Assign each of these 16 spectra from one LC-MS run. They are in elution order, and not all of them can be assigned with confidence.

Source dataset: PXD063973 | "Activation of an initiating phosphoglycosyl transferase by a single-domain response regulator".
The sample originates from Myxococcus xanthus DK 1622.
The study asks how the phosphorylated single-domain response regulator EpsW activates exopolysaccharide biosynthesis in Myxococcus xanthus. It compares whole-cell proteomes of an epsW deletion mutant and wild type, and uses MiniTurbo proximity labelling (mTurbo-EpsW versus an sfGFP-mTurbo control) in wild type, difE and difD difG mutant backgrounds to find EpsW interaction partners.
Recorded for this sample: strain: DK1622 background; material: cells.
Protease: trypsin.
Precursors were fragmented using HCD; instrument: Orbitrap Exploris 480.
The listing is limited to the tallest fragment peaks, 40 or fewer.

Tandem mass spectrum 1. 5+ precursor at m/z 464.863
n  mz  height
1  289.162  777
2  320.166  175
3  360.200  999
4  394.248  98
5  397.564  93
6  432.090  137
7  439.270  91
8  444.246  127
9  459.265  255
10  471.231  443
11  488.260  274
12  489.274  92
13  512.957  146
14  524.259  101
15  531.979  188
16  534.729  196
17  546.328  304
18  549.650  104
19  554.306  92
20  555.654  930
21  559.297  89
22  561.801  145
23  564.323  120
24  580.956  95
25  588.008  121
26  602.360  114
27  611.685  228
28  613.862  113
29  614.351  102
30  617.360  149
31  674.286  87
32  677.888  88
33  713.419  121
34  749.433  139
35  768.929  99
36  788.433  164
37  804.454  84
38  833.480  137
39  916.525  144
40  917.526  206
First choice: KPPAPAPEKPAAAKPAAAPAQAGGR
How sure: 90%
Formula: C103H170N32O29
Backbone bonds with an ion: 9 of 24
Taxon: Myxococcus xanthus
Termini: one end was not made by the enzyme
Ion assignments:
y3: 289.162
y7-NH3++: 320.166
y4: 360.200
b4: 394.248
int. PAAAK: 439.270
y5-NH3: 471.231
y5: 488.260
b17+++: 531.979
b18+++: 555.654
y6: 559.297
b19+++: 588.008
b20+++: 611.685
b8: 788.433
b9: 916.525

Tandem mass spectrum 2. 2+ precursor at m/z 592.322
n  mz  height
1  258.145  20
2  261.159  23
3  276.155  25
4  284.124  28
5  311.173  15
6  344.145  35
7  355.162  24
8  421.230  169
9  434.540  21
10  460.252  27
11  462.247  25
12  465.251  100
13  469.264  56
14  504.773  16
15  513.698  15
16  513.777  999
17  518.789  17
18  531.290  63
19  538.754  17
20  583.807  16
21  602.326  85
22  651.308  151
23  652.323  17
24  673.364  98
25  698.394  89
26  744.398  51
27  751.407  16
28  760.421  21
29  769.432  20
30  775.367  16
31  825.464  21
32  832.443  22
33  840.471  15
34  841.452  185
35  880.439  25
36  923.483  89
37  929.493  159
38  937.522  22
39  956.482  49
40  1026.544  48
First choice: FIYNKLEEK
How sure: 75%
Ion assignments:
y2-H2O: 258.145
b2: 261.159
y2: 276.155
y7++: 462.247
y8++: 518.789
prec-NH3++: 583.807
y6: 760.421
y7: 923.483

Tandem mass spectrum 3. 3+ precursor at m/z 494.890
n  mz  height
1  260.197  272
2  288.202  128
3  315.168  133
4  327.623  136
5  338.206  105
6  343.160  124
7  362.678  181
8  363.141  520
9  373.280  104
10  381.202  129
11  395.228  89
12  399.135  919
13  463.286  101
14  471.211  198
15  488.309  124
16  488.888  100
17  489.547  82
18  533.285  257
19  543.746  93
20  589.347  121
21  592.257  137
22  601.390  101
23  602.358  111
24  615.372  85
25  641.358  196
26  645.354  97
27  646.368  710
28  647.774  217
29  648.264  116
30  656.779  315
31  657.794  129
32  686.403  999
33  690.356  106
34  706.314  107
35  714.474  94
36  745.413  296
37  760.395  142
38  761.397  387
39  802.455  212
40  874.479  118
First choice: AVEGEGTDPGMLLR and a calcium ion in place of two protons (+37.947 Da), position not fixed by the fragments
How sure: 40%
Ion assignments:
y2: 288.202
y13+++: 471.211
prec-H2O+++: 488.888
y5: 589.347
y11++: 592.257
y12-H2O++: 647.774
y12-NH3++: 648.264
y12++: 656.779
y6: 686.403
y13++: 706.314

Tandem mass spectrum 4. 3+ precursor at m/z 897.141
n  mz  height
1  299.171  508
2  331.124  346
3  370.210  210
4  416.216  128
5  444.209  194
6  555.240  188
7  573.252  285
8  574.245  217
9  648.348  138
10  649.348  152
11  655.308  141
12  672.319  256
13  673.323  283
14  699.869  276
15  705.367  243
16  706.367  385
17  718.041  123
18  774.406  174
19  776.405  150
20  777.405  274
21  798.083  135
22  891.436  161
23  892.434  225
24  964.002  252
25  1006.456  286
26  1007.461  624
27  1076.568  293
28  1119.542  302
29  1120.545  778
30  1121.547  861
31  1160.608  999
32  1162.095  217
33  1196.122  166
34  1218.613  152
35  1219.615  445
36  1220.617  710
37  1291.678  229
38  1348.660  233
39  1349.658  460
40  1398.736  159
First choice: not identified

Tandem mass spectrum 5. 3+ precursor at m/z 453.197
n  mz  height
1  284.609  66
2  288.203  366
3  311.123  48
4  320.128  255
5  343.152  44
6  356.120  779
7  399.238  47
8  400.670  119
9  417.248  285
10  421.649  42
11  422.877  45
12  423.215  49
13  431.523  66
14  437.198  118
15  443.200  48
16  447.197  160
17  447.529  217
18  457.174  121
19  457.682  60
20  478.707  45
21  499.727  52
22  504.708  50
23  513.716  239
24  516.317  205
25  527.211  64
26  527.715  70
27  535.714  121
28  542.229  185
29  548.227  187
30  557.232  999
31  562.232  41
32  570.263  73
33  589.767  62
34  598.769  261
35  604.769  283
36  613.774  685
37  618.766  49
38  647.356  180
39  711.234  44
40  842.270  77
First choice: MLSPEDMVELR with a calcium ion in place of two protons (+37.947 Da) (unlocalised)
How sure: 90%
Taxon: Myxococcus xanthus
Ion assignments:
y2: 288.203
y3-H2O: 399.238
y6++: 400.670
y3: 417.248
prec-H2O+++: 447.197
prec-H2O+++ iso1: 447.529
y8-H2O++: 504.708
y8++: 513.716
y4: 516.317
y9-H2O++: 548.227
y9++: 557.232
y10-H2O++: 604.769
y10++: 613.774
y5: 647.356
b6: 711.234
b7: 842.270

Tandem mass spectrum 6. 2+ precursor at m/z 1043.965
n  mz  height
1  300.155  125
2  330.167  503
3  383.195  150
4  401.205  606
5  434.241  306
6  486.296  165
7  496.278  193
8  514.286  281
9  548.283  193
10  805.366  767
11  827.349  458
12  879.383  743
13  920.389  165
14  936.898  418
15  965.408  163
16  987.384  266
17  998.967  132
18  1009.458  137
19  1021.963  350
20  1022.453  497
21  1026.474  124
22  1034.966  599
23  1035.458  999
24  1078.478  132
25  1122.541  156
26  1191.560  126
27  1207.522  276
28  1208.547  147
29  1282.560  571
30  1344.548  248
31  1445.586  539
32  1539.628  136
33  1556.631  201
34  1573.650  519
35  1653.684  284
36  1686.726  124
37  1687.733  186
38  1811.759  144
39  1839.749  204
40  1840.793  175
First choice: TLDALQTDELC[+57.0215]PC[+57.0215]NWTK with a sodium ion in place of a proton (+21.982 Da) (unlocalised)
How sure: 90%
Taxon: Myxococcus xanthus
Ion assignments:
int. LDA: 300.155
b3: 330.167
b4-H2O: 383.195
b4: 401.205
y3: 434.241
a5: 486.296
b5-H2O: 496.278
b5: 514.286
y4: 548.283
y6: 805.366
y14++: 879.383
y15++: 936.898
y7: 965.408
b9: 1009.458
prec-H2O++: 1034.966
prec-NH3++: 1035.458
y8: 1078.478
b10: 1122.541
y9: 1207.522
b11: 1282.560
y10: 1344.548
y11: 1445.586
b13: 1539.628
y12-NH3: 1556.631
y12: 1573.650
b14: 1653.684
y13: 1686.726
y13 iso1: 1687.733
b15: 1839.749

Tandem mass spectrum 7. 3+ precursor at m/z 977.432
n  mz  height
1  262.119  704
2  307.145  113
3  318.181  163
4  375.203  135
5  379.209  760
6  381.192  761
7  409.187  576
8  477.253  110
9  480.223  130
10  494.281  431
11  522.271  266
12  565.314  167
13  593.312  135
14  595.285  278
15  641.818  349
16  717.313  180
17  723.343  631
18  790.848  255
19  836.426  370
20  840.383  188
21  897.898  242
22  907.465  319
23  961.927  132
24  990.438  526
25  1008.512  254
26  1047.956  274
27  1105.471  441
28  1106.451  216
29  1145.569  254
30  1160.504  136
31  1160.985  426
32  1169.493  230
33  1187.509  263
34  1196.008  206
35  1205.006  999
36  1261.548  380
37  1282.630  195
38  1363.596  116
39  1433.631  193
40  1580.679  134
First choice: GFGFIAQDDGGADVFC[+47.9847]HHTAIQTDGFR
How sure: 90%
Formula: C127H180N36O43S
Backbone bonds with an ion: 21 of 26
Taxon: Myxococcus xanthus
Ion assignments:
b3: 262.119
int. GFI: 318.181
y3: 379.209
a4: 381.192
b4: 409.187
b5: 522.271
a6: 565.314
b6: 593.312
y5: 595.285
y11++: 641.818
y12++: 717.313
y6: 723.343
y13++: 790.848
y7: 836.426
y14++: 840.383
y15++: 897.898
y8: 907.465
y17++: 961.927
y18++: 990.438
y9: 1008.512
y19++: 1047.956
y20++: 1105.471
y10: 1145.569
y21-NH3++: 1160.985
y21++: 1169.493
y22-H2O++: 1196.008
y22++: 1205.006
y23++: 1261.548
y11: 1282.630
y25++: 1363.596
y12: 1433.631
y13: 1580.679

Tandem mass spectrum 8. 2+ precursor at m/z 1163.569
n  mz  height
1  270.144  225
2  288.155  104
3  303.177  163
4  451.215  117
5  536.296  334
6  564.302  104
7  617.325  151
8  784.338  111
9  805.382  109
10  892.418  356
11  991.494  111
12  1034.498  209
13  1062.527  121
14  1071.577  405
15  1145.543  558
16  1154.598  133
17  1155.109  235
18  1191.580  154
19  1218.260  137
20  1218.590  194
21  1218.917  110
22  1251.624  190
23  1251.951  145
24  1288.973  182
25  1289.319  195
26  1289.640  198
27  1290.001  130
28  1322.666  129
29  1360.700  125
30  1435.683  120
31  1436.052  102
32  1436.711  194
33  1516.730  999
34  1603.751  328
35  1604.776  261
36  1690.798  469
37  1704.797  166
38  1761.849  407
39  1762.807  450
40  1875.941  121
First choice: TSVYLASSPEVEAVSGQYFYK at M+1
How sure: 99%
Formula: C107H157N23O35
Backbone bonds with an ion: 11 of 20
Taxon: Myxococcus xanthus
Ion assignments:
b3-H2O: 270.144
b3: 288.155
b4: 451.215
b5: 564.302
b6-H2O: 617.325
y6: 805.382
y7: 892.418
y8: 991.494
y9: 1062.527
y10: 1191.580
y13: 1516.730
y14: 1603.751
y15: 1690.798
y16: 1761.849

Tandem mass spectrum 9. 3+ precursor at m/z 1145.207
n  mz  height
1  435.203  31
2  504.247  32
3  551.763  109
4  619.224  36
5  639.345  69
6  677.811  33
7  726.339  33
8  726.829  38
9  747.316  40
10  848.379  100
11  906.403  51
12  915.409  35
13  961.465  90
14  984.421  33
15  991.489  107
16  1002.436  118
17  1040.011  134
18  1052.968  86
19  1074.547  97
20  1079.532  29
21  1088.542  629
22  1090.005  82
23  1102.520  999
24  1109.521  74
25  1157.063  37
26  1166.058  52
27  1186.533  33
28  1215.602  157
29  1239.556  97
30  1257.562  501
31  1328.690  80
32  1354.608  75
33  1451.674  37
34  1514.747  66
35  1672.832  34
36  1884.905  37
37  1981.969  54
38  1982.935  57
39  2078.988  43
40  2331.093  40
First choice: ADDTTDKPASPSAPPPPDSAGELIPVNIEDEMR at M+1
How sure: 99%
Formula: C145H230N38O56S
Backbone bonds with an ion: 16 of 32
Taxon: Myxococcus xanthus
Ion assignments:
y3: 435.203
int. PPPPD: 504.247
y9++: 551.763
b6: 619.224
b14++: 677.811
b15++: 726.339
b7: 747.316
y7: 906.403
b9: 915.409
b10-H2O: 984.421
y18++: 991.489
b10: 1002.436
y19++: 1040.011
b22++: 1052.968
y20-H2O++: 1079.532
y20++: 1088.542
y9: 1102.520
b23++: 1109.521
b24-H2O++: 1157.063
b24++: 1166.058
b12: 1186.533
y10: 1215.602
b13-H2O: 1239.556
b13: 1257.562
y11: 1328.690
b14: 1354.608
b15: 1451.674
y13: 1514.747
y15: 1672.832
y17: 1884.905
y18: 1981.969
y19: 2078.988
b24: 2331.093

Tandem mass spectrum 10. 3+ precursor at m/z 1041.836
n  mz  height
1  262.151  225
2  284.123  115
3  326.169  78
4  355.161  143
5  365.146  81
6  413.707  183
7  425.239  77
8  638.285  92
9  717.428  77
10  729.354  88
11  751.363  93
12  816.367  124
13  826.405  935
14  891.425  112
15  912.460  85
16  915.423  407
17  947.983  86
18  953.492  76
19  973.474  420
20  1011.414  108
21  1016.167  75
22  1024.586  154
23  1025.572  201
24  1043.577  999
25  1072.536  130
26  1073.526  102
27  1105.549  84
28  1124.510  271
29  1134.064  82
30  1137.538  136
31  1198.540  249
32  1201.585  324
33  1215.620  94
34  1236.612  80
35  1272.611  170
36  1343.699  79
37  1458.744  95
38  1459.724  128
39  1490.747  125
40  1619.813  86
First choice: VVAQN[+0.9840]GMDVPGEPGEAIGTVEVFPPDINDR
How sure: 80%
Ion assignments:
int. PGE: 284.123
int. PDI: 326.169
int. PGEA: 355.161
y7++: 413.707
y6: 729.354
y7: 826.405
b9: 915.423
y8: 973.474
y9: 1072.536
b12: 1198.540
y10: 1201.585

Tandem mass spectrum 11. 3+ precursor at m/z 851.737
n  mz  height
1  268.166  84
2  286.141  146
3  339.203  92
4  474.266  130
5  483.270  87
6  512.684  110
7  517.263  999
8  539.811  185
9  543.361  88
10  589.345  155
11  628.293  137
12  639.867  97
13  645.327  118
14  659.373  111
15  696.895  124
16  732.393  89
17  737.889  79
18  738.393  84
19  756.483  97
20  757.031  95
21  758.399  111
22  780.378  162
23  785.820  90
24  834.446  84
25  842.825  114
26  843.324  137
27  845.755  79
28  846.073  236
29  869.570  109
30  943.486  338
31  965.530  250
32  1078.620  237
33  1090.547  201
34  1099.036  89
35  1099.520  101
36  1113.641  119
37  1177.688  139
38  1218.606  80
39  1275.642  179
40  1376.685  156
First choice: DVAAGNQASGDTTTLEDLNVLAALR plus a calcium ion in place of two protons (+37.947 Da), site not determined
How sure: 40%
Ion assignments:
b3: 286.141
y5: 543.361
y7: 756.483
prec-H2O+++: 845.755
prec-NH3+++: 846.073
y8: 869.570
y21++: 1099.036
y10: 1113.641

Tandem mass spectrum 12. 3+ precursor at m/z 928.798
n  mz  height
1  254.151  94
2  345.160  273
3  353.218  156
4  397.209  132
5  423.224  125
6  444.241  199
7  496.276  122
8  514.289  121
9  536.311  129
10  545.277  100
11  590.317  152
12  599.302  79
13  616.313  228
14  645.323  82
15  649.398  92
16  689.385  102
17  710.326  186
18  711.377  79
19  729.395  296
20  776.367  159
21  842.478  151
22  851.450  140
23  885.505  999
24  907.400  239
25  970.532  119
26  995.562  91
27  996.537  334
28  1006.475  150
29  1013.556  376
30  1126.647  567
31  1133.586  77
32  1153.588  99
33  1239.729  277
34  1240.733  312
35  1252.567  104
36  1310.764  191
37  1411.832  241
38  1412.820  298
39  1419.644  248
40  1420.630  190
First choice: VLDSVPDPLILSDPAGGMVMMNSPAEK at M+1
How sure: 90%
Formula: C120H199N29O40S3
Backbone bonds with an ion: 7 of 26
Taxon: Myxococcus xanthus
Ion assignments:
int. GGMV: 345.160
b4-H2O: 397.209
int. PDPL: 423.224
y4: 444.241
b5-H2O: 496.276
b5: 514.289
int. PDPLI: 536.311
y6: 645.323
int. PDPLIL: 649.398
y14++: 710.326
y7: 776.367
y8: 907.400
y9: 1006.475
y14: 1419.644

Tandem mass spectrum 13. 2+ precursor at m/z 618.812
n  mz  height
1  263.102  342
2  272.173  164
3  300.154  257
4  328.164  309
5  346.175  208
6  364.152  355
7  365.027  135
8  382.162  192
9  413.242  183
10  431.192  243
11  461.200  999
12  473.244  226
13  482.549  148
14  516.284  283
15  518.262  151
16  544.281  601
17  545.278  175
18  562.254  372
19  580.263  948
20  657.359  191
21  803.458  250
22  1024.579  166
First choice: MLADLIPTFDT
How sure: 90%
Formula: C56H89N11O18S
Backbone bonds with an ion: 3 of 10
Taxon: Myxococcus xanthus
Termini: one end was not made by the enzyme
Ion assignments:
int. FD: 263.102
int. LAD: 300.154
int. PTF-H2O: 328.164
int. PTF: 346.175
y3-H2O: 364.152
y3: 382.162
int. LADL: 413.242
a5: 516.284
b5: 544.281
y5-H2O: 562.254
y5: 580.263
b6: 657.359

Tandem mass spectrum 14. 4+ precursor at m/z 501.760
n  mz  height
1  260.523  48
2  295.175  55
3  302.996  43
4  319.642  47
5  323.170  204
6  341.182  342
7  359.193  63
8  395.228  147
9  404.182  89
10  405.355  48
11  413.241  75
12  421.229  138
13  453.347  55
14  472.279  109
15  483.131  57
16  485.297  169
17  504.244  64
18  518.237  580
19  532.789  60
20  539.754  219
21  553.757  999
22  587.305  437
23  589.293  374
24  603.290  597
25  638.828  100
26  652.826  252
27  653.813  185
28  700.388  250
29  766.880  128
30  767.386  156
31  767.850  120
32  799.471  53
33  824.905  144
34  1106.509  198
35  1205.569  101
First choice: ILEVGQEVEAVVLDIDPK with a calcium ion in place of two protons (+37.947 Da) (unlocalised)
How sure: 40%
Ion assignments:
y3-H2O: 341.182
y3: 359.193
y4: 472.279
y5: 587.305
y6: 700.388
y7: 799.471
y15++: 824.905
b10: 1106.509
b11: 1205.569

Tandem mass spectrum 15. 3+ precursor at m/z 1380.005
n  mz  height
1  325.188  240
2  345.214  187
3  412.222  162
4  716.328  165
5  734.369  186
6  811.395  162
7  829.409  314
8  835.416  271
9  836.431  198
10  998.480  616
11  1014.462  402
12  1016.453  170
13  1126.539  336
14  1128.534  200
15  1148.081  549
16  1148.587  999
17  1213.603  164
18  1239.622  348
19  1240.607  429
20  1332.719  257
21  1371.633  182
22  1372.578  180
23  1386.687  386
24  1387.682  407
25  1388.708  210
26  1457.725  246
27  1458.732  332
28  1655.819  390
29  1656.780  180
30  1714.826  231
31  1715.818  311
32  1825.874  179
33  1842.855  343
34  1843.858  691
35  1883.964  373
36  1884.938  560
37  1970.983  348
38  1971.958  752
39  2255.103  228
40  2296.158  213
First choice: WLATDELPAGGESSWIEPQVSPDTLAFLQYTSGSTGTPK at M+1
How sure: 90%
Formula: C186H278N44O63
Backbone bonds with an ion: 13 of 38
Taxon: Myxococcus xanthus
Ion assignments:
int. PQV: 325.188
y3: 345.214
int. PQVS: 412.222
b6: 716.328
y8: 734.369
b7-H2O: 811.395
b7: 829.409
y9: 835.416
y16++: 836.431
y10: 998.480
y11: 1126.539
y22++: 1148.081
y22++ iso1: 1148.587
y12: 1239.622
y13: 1386.687
y13 iso1: 1387.682
y14: 1457.725
y14 iso1: 1458.732
b17: 1842.855
b17 iso1: 1843.858
y19: 1970.983

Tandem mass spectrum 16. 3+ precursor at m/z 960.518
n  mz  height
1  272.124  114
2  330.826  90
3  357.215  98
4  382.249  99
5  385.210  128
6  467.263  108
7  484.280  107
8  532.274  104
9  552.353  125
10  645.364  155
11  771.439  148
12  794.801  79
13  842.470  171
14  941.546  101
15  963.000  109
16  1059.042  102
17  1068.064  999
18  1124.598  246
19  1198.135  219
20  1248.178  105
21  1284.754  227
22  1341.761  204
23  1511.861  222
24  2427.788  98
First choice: VGDIVFLPLGAGTWC[+57.0215]THLVAPADSLLR at M+1
How sure: 90%
Formula: C132H208N34O36S
Backbone bonds with an ion: 9 of 26
Taxon: Myxococcus xanthus
Ion assignments:
b3: 272.124
a4: 357.215
b4: 385.210
b5: 484.280
y7: 771.439
y8: 842.470
y9: 941.546
y18++: 963.000
y20-H2O++: 1059.042
y20++: 1068.064
y21++: 1124.598
y22++: 1198.135